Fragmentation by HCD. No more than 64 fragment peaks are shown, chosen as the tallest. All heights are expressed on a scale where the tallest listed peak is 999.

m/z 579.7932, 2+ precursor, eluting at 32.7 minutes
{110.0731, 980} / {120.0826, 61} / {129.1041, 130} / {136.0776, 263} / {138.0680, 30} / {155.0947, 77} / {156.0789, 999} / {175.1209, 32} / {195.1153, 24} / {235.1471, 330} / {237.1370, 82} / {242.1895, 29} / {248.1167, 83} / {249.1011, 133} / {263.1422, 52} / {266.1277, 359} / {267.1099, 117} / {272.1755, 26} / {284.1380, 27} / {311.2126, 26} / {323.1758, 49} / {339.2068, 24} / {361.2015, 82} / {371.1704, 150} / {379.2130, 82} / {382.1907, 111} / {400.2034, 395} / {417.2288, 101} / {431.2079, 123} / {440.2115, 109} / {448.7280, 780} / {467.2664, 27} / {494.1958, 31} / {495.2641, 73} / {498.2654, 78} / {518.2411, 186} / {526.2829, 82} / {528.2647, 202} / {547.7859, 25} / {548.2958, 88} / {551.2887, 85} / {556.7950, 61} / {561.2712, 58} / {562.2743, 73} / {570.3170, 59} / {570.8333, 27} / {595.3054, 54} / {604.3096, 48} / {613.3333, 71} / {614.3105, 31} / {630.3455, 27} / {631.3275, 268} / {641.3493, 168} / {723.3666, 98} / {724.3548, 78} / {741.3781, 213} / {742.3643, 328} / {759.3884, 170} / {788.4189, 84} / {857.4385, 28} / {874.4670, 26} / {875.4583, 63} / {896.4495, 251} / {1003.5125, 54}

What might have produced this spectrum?
  YVHQLFSQH - 99%

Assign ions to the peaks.
y1 = 156.0789 | immonium H = 110.0731 | y7++ = 448.7280 | b3 = 400.2034 | y2-H2O = 266.1277 | a2 = 235.1471 | y6-NH3 = 742.3643 | y5 = 631.3275 | immonium Y = 136.0776 | y7 = 896.4495 | y6-H2O = 741.3781 | b4 = 528.2647 | y4 = 518.2411 | y6 = 759.3884 | b5 = 641.3493 | y3 = 371.1704 | y2-NH3 = 267.1099 | b3-H2O = 382.1907 | y7-NH3++ = 440.2115 | b6 = 788.4189 | internal HQLF = 526.2829 | internal VH = 237.1370 | internal HQL = 379.2130 | y8++ = 498.2654 | b7 = 875.4583 | immonium F = 120.0826 | b8 = 1003.5125 | b2 = 263.1422 | y1-H2O = 138.0680 | b7-H2O = 857.4385 | y2 = 284.1380